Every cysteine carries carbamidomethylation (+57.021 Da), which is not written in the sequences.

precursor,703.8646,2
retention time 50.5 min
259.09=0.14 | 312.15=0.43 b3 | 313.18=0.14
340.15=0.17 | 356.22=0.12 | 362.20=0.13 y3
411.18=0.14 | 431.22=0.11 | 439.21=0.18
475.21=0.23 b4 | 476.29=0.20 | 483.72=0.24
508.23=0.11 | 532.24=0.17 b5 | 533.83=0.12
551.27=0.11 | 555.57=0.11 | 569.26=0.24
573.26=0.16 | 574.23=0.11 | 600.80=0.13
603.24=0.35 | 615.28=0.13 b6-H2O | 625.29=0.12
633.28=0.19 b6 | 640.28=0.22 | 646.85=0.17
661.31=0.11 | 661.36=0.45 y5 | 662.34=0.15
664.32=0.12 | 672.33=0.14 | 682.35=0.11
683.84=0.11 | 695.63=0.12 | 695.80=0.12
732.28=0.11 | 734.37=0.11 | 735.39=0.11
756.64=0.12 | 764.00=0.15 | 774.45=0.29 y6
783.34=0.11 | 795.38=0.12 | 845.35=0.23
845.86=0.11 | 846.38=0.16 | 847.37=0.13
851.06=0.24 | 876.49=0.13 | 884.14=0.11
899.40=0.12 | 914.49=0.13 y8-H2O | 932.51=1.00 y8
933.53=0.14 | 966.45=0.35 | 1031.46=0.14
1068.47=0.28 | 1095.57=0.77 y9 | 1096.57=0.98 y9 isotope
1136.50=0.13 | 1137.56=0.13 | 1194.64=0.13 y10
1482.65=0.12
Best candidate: DPVYGTIWLQSK
Probability correct: 0.99
PTMs: none
Calculated monoisotopic mass: 1405.7242 Da
Precursor error: -6.8 ppm
Order not shown by the fragments: D1-P2, W8-L9, Q10-K12

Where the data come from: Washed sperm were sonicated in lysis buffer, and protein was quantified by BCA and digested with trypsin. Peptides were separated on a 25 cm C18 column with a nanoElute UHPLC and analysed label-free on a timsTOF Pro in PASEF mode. Sample details: organism: Macaca fascicularis; material: sperm. Protease for the digest: trypsin. Measurements were performed with timsTOF Pro as the instrument.